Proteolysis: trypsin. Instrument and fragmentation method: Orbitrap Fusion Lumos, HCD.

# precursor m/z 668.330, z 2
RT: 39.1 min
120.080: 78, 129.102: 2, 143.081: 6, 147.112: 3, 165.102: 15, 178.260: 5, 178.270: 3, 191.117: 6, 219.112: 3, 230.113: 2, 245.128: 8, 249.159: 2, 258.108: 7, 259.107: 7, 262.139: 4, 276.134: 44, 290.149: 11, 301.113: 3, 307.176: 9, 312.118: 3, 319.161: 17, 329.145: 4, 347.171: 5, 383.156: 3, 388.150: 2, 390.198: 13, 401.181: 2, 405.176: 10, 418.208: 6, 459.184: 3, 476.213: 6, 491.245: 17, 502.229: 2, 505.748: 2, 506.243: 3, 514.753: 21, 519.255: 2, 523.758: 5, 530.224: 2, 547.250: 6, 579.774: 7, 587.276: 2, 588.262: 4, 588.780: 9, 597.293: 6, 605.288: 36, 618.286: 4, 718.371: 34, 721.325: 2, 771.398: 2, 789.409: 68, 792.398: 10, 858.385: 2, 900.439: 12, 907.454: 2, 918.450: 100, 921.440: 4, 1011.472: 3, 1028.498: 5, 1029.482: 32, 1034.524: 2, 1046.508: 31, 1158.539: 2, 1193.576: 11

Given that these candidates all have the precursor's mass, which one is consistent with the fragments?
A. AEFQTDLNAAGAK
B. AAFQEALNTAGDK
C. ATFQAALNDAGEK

Which one? B, AAFQEALNTAGDK.

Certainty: 99%
Peak labels: {"immonium F": 120.080, "y1-H2O+": 129.102, "b2+": 143.081, "y1+": 147.112, "int AF-CO": 191.117, "int AF": 219.112, "int TAG": 230.113, "int QE": 258.108, "y2+": 262.139, "int FQ": 276.134, "b3+": 290.149, "y3+": 319.161, "int QEA": 329.145, "int AFQ": 347.171, "y4+": 390.198, "b4-NH3+": 401.181, "int FQE": 405.176, "b4+": 418.208, "int AFQE": 476.213, "y5+": 491.245, "y10-H2O++": 514.753, "a5+": 519.255, "y10++": 523.758, "b5-NH3+": 530.224, "b5+": 547.250, "y6-H2O+": 587.276, "y6-NH3+": 588.262, "y11-NH3++": 588.780, "y11++": 597.293, "y6+": 605.288, "b6+": 618.286, "y7+": 718.371, "y8-H2O+": 771.398, "y8+": 789.409, "y9-H2O+": 900.439, "y9+": 918.450, "y10-H2O+": 1028.498, "y10-NH3+": 1029.482, "y10+": 1046.508, "y11+": 1193.576}